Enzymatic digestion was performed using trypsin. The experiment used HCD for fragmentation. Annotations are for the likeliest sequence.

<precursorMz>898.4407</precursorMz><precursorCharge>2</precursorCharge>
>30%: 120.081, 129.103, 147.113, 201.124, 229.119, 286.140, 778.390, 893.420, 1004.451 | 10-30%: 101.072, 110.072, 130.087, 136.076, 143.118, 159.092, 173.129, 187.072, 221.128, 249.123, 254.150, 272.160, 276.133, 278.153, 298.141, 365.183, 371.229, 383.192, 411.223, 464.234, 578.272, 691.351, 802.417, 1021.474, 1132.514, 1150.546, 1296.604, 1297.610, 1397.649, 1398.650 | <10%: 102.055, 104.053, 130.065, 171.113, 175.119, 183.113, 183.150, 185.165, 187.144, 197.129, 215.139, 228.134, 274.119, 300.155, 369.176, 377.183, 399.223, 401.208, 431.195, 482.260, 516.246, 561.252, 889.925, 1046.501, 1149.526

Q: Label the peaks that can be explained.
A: 147.113 [y1 +K] | 278.153 [y2 +M] | 464.234 [y3 +W] | 578.272 [y4 +N] | 691.351 [y5 +L] | 778.390 [y6 +S] | 893.420 [y7 +N[Deamidated]] | 1021.474 [y8 +Q] | 1149.526 [y9 +Q] | 1296.604 [y10 +F] | 1397.649 [y11 +T] | 229.119 [b2 +VE] | 286.140 [b3 +G] | 399.223 [b4 +L] | 129.103 [y1-H2O] | 130.087 [y1-NH3] | 561.252 [y4-NH3] | 1004.451 [y8-NH3] | 1132.514 [y9-NH3] | 482.260 [b5-H2O] | 201.124 [a2] | 371.229 [a4] | 889.925 [precursor-NH3(2+)] | 143.118 [GL-CO internal] | 171.113 [GL internal] | 187.072 [EG internal] | 187.144 [LT-CO internal] | 197.129 [LT-H2O internal] | 215.139 [LT internal] | 221.128 [TF-CO internal] | 228.134 [LN internal] | 249.123 [TF internal] | 254.150 [GLT-H2O internal] | 272.160 [GLT internal] | 276.133 [FQ internal] | 300.155 [EGL internal] | 377.183 [TFQ internal] | 101.072 [immonium Q] | 102.055 [immonium E] | 104.053 [immonium M] | 120.081 [immonium F] | 159.092 [immonium W] | 1297.610 [y10 13C] | 1398.650 [y11 13C]

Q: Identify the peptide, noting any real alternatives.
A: VEGLTFQQN[Deamidated]SLNWMK
Reliability: 99%

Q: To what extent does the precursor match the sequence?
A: Against the calculated m/z of 898.4378, the error is +3.2 ppm.

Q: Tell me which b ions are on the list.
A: b2, b3 and b4.

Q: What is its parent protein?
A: Angiotensinogen (AGT, P01019), residues 347 to 361.

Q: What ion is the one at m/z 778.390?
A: The ion at m/z 778.390 is y6, corresponding to the last 6 residues (SLNWMK), charge 1+.